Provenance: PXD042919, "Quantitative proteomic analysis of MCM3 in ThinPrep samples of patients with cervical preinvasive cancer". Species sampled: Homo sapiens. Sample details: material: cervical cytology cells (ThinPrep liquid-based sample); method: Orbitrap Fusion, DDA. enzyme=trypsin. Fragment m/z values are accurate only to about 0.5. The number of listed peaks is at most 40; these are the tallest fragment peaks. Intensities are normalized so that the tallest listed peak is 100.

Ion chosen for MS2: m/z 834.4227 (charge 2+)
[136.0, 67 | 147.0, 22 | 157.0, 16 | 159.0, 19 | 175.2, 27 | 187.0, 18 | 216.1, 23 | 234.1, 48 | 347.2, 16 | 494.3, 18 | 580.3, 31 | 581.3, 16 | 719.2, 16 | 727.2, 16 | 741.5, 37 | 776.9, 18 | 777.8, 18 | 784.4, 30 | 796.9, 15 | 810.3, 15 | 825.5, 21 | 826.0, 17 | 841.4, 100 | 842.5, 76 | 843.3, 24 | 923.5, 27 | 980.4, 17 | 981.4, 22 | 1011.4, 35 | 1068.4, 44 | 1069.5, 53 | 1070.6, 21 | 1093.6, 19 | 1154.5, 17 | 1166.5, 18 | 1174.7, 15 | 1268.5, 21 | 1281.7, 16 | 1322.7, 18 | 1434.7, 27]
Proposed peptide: ADLSGMSGARDIFISK
Conf.: 99%
Could also be: n/a
Modifications: none
Elemental formula: C71H118N20O24S
Precursor mass error: -2.4 ppm
Bond coverage: 8 of 15
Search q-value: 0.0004
Organism: Homo sapiens
Precursor neutral mass: 1666.831 Da
Stretches of unproven order: A1-D2, L3-S4, G5-M6, S7-G8, A9-I12
What each peak is: y1 = 147.0, a2 = 159.0, b2 = 187.0, y2-H2O = 216.1, y2 = 234.1, y3 = 347.2, y4 = 494.3, b8 = 719.2, y14^2 = 741.5, precursor-H2O^2 = 825.5, y10 = 1093.6, y12 = 1281.7, b14 = 1434.7